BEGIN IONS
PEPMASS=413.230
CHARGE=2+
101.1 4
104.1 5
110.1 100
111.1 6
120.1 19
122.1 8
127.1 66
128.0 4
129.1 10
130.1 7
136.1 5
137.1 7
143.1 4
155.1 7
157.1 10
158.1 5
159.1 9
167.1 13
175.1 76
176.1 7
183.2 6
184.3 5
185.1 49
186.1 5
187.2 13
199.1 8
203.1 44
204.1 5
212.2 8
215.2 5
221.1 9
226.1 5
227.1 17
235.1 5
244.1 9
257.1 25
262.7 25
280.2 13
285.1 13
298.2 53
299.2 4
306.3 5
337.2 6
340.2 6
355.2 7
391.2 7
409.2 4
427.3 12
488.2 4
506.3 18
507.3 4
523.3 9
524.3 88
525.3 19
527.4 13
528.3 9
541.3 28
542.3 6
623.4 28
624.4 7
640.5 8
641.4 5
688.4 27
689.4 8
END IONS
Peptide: AMVPELR(+10)
Confidence in the match: confident
Runners-up: n/a
Modified residues: a heavy SILAC label on R7
Elemental formula: C29[13C]6H62N6[15N]4O10S
Monoisotopic mass: 824.4454 Da
Order taken from the database: A1-M2
Explained peaks: 104.1 Imm-M | 167.1 y1-H2O | 175.1 a2 | 185.1 y1 | 203.1 b2 | 262.7 y4^2 | 280.2 y2-H2O | 298.2 y2 | 409.2 y3-H2O | 427.3 y3 | 506.3 y4-H2O | 524.3 y4 | 525.3 y4 isotope | 623.4 y5 | 624.4 y5 isotope

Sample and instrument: The biological material was derived from Homo sapiens. Note that the instrument was Orbitrap Fusion. Fragment masses are of low resolution, good to about 0.5 m/z.